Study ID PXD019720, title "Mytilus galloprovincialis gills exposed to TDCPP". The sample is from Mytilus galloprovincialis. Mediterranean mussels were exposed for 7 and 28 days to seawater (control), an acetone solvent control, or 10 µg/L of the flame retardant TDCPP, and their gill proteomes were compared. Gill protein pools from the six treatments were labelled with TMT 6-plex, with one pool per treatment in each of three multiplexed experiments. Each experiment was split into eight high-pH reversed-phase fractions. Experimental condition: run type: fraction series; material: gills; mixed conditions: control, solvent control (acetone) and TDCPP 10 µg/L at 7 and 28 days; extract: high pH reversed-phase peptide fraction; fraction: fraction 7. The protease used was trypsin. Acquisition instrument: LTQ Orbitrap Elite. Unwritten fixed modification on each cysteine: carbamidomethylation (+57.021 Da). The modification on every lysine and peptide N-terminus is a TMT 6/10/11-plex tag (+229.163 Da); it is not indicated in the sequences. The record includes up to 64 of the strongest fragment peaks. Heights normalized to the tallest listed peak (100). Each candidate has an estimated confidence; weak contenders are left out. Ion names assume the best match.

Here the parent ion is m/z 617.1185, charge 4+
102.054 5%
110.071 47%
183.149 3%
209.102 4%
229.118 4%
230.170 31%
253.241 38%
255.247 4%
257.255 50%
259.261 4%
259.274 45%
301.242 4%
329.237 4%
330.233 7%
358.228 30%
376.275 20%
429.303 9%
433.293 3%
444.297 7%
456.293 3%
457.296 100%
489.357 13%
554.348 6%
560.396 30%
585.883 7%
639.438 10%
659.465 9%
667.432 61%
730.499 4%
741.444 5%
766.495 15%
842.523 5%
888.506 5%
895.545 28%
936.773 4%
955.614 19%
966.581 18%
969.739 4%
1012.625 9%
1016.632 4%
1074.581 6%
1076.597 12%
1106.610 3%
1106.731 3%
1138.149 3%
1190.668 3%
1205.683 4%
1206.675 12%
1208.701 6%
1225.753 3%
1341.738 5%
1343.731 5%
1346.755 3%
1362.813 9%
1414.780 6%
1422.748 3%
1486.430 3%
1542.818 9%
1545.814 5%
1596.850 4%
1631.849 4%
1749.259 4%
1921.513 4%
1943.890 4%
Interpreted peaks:
376.28	y1
489.36	y2
560.40	y3
659.47	y4
330.23	y4²⁺
730.50	y5
955.61	y7
1225.75	y9
1362.81	y10
358.23	b1
457.30	b2
554.35	b3
667.43	b4
766.50	b5
895.55	b6
966.58	b7
429.30	a2
639.44	a4
209.10	int. AH
229.12	int. VE
102.05	imm E
110.07	imm H
230.17	cleaved tag
Possible peptides:
#1 QVPLVEAHHNRPQAVALK (very high)
Mods: only the fixed ones
Molecular formula: C105[13C]8H187N31[15N]2O28
Calculated monoisotopic mass: 2464.4432 Da
Explained intensity: 60%
Backbone bonds with an ion: 15 of 17
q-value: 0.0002
Precursor neutral mass: 2464.445 Da
Order not fixed by the main ion series: N10-R11, P12-Q13